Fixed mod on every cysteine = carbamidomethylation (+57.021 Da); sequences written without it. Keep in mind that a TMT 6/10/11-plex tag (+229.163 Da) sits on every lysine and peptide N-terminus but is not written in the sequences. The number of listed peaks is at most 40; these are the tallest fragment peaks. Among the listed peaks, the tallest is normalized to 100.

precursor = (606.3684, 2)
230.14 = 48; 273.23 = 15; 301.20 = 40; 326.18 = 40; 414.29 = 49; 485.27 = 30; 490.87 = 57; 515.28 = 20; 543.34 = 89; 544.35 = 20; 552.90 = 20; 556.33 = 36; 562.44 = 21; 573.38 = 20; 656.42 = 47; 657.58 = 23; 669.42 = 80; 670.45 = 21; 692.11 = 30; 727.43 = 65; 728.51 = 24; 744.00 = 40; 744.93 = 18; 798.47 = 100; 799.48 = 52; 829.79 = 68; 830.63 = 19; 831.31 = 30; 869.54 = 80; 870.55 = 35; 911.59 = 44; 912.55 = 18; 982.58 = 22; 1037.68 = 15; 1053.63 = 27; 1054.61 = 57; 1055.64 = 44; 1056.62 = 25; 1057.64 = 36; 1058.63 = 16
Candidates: {"ALELAAAPAR": "99%"}
Modified residues: only the fixed ones
Calculated monoisotopic mass: 1210.7237 Da
Precursor mass error: -1.2 ppm
Intensity explained: 59%
Bonds covered: 7 of 9
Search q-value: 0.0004
Protein match: Monogalactosyldiacylglycerol synthase (PCAL00307_LOCUS4178, A0A7S3ZNR8)
Protein's organism: Pelagomonas calceolata
Neutral mass: 1210.722 Da
Peak assignments:
230.14 = 48 ?; 273.23 = 15 a1; 301.20 = 40 b1; 326.18 = 40 ?; 414.29 = 49 y4 or b2; 485.27 = 30 y5; 490.87 = 57 ?; 515.28 = 20 a3; 543.34 = 89 b3; 544.35 = 20 b3 isotope; 552.90 = 20 ?; 556.33 = 36 y6; 562.44 = 21 ?; 573.38 = 20 ?; 656.42 = 47 b4; 657.58 = 23 b4 isotope; 669.42 = 80 y7; 670.45 = 21 y7 isotope; 692.11 = 30 ?; 727.43 = 65 b5; 728.51 = 24 b5 isotope; 744.00 = 40 ?; 744.93 = 18 ?; 798.47 = 100 y8; 799.48 = 52 y8 isotope; 829.79 = 68 ?; 830.63 = 19 ?; 831.31 = 30 ?; 869.54 = 80 b7; 870.55 = 35 b7 isotope; 911.59 = 44 y9; 912.55 = 18 y9 isotope; 982.58 = 22 ?; 1037.68 = 15 b9; 1053.63 = 27 ?; 1054.61 = 57 ?; 1055.64 = 44 ?; 1056.62 = 25 ?; 1057.64 = 36 ?; 1058.63 = 16 ?

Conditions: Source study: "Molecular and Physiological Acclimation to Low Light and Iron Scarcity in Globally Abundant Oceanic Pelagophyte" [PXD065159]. Species of origin: Pelagomonas calceolata. Conditions of this sample: strain: CCMP1756; material: cells; medium: Aquil synthetic seawater; mixed conditions: iron replete, deplete and resupply at high and low light, day and night, plus pooled reference; fraction: 9. Digestion protease: trypsin. The instrument in this experiment was LTQ Orbitrap Velos; ions were fragmented by CID. Fragment masses are of low resolution, good to about 0.5 m/z.